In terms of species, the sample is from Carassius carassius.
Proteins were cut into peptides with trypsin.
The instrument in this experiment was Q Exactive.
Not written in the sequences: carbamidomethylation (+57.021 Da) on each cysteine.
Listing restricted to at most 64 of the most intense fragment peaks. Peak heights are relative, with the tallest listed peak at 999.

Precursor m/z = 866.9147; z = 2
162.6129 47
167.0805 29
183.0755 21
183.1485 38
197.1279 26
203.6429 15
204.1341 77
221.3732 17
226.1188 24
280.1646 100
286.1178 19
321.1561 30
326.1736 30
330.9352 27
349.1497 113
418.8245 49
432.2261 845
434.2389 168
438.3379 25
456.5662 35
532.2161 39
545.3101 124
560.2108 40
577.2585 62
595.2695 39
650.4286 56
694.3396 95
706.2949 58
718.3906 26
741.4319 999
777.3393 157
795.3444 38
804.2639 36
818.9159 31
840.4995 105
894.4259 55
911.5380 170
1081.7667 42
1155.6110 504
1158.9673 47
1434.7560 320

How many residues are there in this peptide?
Peptide length = 16 residues.

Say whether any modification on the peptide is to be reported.
Modified: yes (phosphorylation on S3).

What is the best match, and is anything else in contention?
EAS[+79.9663]PIDEAVPVLPMGK
Conf.: confident, 99%

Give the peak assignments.
204.1341 = y(2), 432.2261 = y(4), 545.3101 = y(5), 741.4319 = y(7), 840.4995 = y(8), 911.5380 = y(9), 1155.6110 = y(11), 1434.7560 = y(14)-H3PO4, 183.0755 = b(2)-H2O, 560.2108 = b(5)-H2O, 595.2695 = b(6)-H3PO4, 795.3444 = b(8)-H3PO4, 894.4259 = b(9)-H3PO4, 197.1279 = int VP